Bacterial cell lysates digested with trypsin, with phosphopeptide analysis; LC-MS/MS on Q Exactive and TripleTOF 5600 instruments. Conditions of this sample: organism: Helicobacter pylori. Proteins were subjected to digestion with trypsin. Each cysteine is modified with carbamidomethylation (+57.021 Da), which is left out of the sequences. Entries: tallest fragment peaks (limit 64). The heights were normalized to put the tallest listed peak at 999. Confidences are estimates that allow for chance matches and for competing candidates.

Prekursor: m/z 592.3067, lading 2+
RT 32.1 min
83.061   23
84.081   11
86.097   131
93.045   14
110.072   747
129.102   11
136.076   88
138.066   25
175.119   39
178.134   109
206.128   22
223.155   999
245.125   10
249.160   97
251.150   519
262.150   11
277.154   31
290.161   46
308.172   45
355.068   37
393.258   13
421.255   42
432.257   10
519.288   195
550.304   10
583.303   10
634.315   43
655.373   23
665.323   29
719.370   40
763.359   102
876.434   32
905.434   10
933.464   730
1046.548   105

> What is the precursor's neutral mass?
A neutral mass of 1182.599 Da follows from (m/z − 1.00728) × 2.

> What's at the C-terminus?
It is arginine (R).

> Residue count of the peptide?
11 residues.

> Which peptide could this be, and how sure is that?
- HIGIEDSGISR: 0.99

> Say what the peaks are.
86.097 is immonium L/I; 110.072 is immonium H; 175.119 is y1; 223.155 is a2; 245.125 is y2-NH3; 251.150 is b2; 262.150 is y2; 290.161 is b3-H2O; 308.172 is b3; 393.258 is a4; 421.255 is b4; 432.257 is y4; 519.288 is y5; 550.304 is b5; 583.303 is prec-H2O(2+); 634.315 is y6; 665.323 is b6; 763.359 is y7; 876.434 is y8; 933.464 is y9; 1046.548 is y10

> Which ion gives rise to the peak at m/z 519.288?
m/z 519.288 = y5; the last 5 residues (SGISR), charge 1+.